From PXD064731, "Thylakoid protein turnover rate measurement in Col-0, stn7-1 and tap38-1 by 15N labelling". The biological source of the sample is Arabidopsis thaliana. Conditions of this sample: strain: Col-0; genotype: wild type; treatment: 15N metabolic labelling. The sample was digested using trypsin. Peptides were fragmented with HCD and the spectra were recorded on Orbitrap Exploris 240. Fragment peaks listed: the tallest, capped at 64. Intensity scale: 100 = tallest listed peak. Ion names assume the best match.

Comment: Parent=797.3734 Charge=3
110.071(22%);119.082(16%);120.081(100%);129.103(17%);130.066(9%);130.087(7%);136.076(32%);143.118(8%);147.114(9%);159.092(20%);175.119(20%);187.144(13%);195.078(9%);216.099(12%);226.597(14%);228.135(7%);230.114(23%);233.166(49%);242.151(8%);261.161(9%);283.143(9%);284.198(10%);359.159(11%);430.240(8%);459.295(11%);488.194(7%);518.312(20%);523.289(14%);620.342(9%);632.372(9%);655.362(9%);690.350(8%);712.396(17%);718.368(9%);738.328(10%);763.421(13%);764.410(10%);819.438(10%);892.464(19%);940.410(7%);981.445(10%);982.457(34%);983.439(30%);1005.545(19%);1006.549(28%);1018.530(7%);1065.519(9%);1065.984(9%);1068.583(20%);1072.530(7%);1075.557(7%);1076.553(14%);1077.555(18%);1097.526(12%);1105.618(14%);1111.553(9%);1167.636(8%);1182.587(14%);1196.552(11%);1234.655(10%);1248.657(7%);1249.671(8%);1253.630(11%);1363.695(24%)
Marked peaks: y1 +K 147.11 | y4 +PSK 459.30 | y7 +SIC[Carbamidomethyl] 819.44 | y9 +EY 1111.55 | y10 +A 1182.59 | y11 +A 1253.63 | b2 +FL 261.16 | y1-H2O 129.10 | y1-NH3 130.09 | a2 233.17 | imm. F 120.08 | imm. Y 136.08
Call: FLDGEEMSDLAAEYSIC[Carbamidomethyl]PSKK (90%)
Mods: carbamidomethylation on C17
Chemical formula: C103H160N24O37S2
Matched intensity: 29%
Neutral mass: 2389.098 Da
Order not fixed by the main ion series: F1-L2, D3-L10, E13-Y14, S15-C17, P18-K20